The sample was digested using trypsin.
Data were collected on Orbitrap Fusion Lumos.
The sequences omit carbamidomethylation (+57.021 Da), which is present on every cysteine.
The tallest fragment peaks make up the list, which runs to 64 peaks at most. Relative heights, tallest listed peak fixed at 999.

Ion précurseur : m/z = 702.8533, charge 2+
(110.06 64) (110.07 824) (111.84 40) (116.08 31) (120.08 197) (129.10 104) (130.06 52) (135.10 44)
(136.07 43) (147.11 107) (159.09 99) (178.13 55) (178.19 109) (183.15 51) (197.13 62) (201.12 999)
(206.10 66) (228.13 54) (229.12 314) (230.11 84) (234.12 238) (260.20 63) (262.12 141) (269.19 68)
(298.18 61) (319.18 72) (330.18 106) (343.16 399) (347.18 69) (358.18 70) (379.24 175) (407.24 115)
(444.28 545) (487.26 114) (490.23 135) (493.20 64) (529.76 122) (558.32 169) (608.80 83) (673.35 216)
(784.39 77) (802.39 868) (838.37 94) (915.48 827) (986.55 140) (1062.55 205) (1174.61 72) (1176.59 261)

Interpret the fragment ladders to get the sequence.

The precursor sits at m/z 702.8533 with charge 2+, so the neutral mass is 1403.692 Da.

With water plus a proton (19.018) as the starting point, the y ladder from the C-terminus reads:
y1 147.11: +128.09 = K
y2 260.20: +113.09 = L/I
y4 444.28: +184.08 = possibly P + S (order not shown)
y5 558.32: +114.04 = N
y6 673.35: +115.03 = D
y7 802.39: +129.04 = E
y8 915.48: +113.09 = L/I
y9 1062.55: +147.07 = F
y10 1176.59: +114.04 = N
End of the y ladder to MH+: 228.11 = possibly D + L/I, or E + V, or M + P (order not shown)

The b series goes from the N-terminus, and its starting value is a proton (1.007):
b2 229.12: +228.11 = possibly D + L/I, or E + V, or M + P (order not shown)
b3 343.16: +114.04 = N
b4 490.23: +147.07 = F

Reading, N- to C-terminus: (228.11 Da)NFLEDN(184.08 Da)LK (unresolved stretches are given as masses). Any L could be I.

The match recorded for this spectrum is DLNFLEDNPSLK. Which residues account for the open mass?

DL accounts for the 228.11 gap (calc. 228.111).
PS accounts for the 184.08 gap (calc. 184.085).
Peptide mass: 1403.693 Da (calculated).

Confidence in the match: 99%
Matched peaks: 120.08 imm F; 129.10 y1-H2O; 147.11 y1; 201.12 a2; 228.13 internal LN; 229.12 b2; 234.12 internal NF-CO; 260.20 y2; 262.12 internal NF; 298.18 internal PSL; 343.16 b3; 444.28 y4; 490.23 b4; 558.32 y5; 673.35 y6; 784.39 y7-H2O; 802.39 y7; 915.48 y8; 1062.55 y9; 1176.59 y10